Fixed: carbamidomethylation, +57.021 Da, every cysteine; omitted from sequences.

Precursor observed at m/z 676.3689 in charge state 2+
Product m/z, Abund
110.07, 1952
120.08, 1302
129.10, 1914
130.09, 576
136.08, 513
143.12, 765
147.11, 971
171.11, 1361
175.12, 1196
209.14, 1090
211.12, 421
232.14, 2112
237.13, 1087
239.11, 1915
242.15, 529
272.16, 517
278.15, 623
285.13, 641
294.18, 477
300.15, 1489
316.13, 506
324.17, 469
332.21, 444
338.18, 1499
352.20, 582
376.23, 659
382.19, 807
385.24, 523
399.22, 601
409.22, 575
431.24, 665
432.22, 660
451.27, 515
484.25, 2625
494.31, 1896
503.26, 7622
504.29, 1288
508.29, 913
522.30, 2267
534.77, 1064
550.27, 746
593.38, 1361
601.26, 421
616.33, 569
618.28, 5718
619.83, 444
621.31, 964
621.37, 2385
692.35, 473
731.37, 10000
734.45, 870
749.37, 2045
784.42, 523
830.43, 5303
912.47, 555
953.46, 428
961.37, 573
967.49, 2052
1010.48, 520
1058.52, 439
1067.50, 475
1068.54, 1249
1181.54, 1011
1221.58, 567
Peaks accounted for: 175.12 y1 | 232.14 y2 | 432.22 y4 | 503.26 y5 | 618.28 y6 | 731.37 y7 | 830.43 y8 | 967.49 y9 | 484.25 y9(2+) | 1068.54 y10 | 534.77 y10(2+) | 619.83 y12(2+) | 171.11 b2 | 385.24 b4 | 522.30 b5 | 621.37 b6 | 734.45 b7 | 601.26 y6-NH3 | 504.29 b5-H2O | 143.12 a2 | 494.31 a5 | 593.38 a6 | 209.14 int. HV-CO | 211.12 int. TH-CO | 237.13 int. HV | 239.11 int. TH | 272.16 int. GIT | 300.15 int. LN(deam)A | 338.18 int. THV | 352.20 int. ITH | 399.22 int. VLN(deam)A | 409.22 int. GITH | 451.27 int. ITHV | 110.07 immonium H
Rank 1: LGITHVLN(deam)AAEGR
Posterior probability: 0.99
Lower-ranked matches: none
Elemental formula: C58H98N18O19; Calculated monoisotopic mass: 1350.7256 Da; Precursor mass error: -1.7 ppm; Share of listed intensity explained: 75%; Species: Homo sapiens; Observed mass: 1350.723 Da

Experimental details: The biological source of the sample is Homo sapiens. Sample conditions: clinical group: histologically normal; time: adult; material: prostate; extract: basic reversed-phase peptide fractionation; method: basic reversed-phase fractionation, LTQ Orbitrap Elite; fraction: 13. Cleavage enzyme: trypsin. Fragmented using HCD.